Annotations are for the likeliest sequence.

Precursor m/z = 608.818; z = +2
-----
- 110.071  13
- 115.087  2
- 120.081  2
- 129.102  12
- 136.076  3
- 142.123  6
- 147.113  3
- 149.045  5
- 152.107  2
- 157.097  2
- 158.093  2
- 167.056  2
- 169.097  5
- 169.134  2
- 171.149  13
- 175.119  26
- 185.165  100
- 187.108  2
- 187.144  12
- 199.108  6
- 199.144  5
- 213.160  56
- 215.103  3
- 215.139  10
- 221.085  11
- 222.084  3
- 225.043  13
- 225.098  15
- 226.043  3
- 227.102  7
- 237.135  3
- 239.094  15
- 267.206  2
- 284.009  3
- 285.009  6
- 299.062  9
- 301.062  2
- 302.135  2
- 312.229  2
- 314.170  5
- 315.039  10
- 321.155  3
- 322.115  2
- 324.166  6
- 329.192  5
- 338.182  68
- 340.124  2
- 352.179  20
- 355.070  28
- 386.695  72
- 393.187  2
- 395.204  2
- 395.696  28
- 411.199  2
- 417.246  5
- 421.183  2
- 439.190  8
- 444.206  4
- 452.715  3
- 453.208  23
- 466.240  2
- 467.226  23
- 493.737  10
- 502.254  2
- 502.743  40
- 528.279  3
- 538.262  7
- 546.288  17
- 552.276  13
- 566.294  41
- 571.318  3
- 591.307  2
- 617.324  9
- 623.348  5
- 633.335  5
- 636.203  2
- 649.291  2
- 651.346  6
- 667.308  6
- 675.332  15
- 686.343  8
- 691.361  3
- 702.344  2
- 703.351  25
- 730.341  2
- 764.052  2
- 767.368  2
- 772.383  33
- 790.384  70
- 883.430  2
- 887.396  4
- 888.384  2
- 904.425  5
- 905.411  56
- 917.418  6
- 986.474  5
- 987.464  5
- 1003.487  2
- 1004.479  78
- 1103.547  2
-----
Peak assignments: 110.07 [H immonium] | 136.08 [Y immonium] | 158.09 [y1-NH3] | 171.15 [internal VV-CO] | 175.12 [y1] | 185.17 [a2] | 187.11 [internal VD-CO] | 199.14 [internal VV] | 213.16 [b2] | 215.10 [internal VD] | 225.10 [internal SH] | 237.14 [internal HV] | 302.14 [internal VDS] | 312.23 [b3] | 314.17 [internal VVD] | 321.16 [y2-NH3] | 322.12 [internal DSH-H2O] | 324.17 [internal SHV] | 338.18 [y2] | 340.12 [internal DSH] | 352.18 [y5^2] | 386.70 [y6-H2O^2] | 395.70 [y6^2] | 439.19 [internal VDSH] | 444.21 [y7-H2O^2] | 453.21 [y7^2] | 467.23 [y3] | 493.74 [y8-H2O^2] | 502.74 [y8^2] | 552.28 [y9^2] | 566.29 [y4] | 623.35 [a6] | 633.34 [b6-H2O] | 651.35 [b6] | 703.35 [y5] | 790.38 [y6] | 887.40 [y7-H2O] | 888.38 [y7-NH3] | 905.41 [y7] | 986.47 [y8-H2O] | 1004.48 [y8] | 1103.55 [y9]
Suggested sequence: LVVDSHVQ[Deamidated]YR, probability 99%
PTMs: deamidation on Q8
Intensity explained: 71%
Stretches of unproven order: none

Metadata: The sample was taken from Homo sapiens. Protease: trypsin. Note that fragmentation was by HCD.